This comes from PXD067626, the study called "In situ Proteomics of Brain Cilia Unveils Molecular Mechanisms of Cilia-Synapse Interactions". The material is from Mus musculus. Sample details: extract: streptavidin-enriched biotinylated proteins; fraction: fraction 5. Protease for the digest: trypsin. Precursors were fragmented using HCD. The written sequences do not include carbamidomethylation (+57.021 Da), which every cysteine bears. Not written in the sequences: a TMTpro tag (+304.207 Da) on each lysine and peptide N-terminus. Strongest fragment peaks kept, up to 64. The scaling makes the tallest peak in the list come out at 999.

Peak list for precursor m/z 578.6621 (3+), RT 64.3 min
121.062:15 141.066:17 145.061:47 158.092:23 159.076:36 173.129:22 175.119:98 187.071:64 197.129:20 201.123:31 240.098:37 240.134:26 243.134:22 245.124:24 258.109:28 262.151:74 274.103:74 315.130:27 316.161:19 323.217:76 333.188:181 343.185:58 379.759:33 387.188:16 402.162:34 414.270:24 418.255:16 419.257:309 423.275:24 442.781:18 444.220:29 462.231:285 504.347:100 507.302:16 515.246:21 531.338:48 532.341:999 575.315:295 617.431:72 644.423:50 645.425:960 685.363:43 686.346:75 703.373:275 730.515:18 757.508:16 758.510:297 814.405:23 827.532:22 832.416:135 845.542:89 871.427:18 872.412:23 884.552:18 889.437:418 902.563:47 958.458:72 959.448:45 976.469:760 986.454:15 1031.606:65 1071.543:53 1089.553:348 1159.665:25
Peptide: NLLLSGEQLEASR (confidence 99%)
PTMs: only the fixed ones
Formula: C68[13C]7H129N19[15N]2O25
Error: +0.0 ppm
Intensity explained: 94%
Protein: Sideroflexin-3 (Sfxn3, Q91V61)
Residues: 35-47
Organism: Mus musculus
Measured neutral mass: 1732.964 Da
Order not fixed by the main ion series: none
Interpreted peaks:
141.066,internal AS-H2O
145.061,internal SG
158.092,y1-NH3
159.076,internal AS
173.129,internal LS-CO
175.119,y1
187.071,internal GE
201.123,internal LS
240.098,internal EQ-H2O
243.134,internal LE
245.124,y2-NH3
258.109,internal EQ
262.151,y2
274.103,internal SGE
315.130,internal GEQ
316.161,y3-NH3
333.188,y3
343.185,y6-H2O^2
387.188,internal LSGE
402.162,internal SGEQ
419.257,b1
444.220,y4-H2O
462.231,y4
504.347,a2
532.341,b2
575.315,y5
617.431,a3
645.425,b3
685.363,y6-H2O
686.346,y6-NH3
703.373,y6
730.515,a4
758.510,b4
814.405,y7-H2O
827.532,b5-H2O
832.416,y7
845.542,b5
871.427,y8-H2O
872.412,y8-NH3
884.552,b6-H2O
889.437,y8
902.563,b6
958.458,y9-H2O
959.448,y9-NH3
976.469,y9
1031.606,b7
1071.543,y10-H2O
1089.553,y10
1159.665,b8